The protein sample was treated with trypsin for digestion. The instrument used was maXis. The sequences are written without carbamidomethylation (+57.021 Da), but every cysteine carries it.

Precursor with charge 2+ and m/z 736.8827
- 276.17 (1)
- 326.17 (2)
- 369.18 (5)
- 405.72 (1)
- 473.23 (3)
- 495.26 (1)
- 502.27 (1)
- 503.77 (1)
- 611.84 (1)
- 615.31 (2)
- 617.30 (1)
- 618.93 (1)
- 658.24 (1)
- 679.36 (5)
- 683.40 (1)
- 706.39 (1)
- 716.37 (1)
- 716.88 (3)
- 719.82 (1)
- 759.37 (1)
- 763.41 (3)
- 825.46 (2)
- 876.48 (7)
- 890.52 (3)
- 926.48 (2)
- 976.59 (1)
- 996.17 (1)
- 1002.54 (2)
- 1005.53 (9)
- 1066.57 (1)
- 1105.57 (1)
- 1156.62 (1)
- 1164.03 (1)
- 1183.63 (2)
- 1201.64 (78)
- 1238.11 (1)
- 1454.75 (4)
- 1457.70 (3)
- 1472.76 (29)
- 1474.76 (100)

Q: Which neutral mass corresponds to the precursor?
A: 1471.751 Da, from (m/z − 1.00728) × 2.

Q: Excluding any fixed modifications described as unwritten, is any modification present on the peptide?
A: No modification to report.

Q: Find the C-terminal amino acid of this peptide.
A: Arginine (R).

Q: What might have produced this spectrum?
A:
1) DGVPVEITEKETR, probability 99%

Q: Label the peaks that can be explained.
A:
y10 1201.64
precursor 1472.76
y8 1005.53
y7 876.48
b4 369.18
y12++ 679.36
y6 763.41
int(EITE) 473.23
y10-H2O 1183.63
int(PVE) 326.17
y2 276.17

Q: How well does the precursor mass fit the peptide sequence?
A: Computed m/z 736.8832, giving -0.7 ppm error.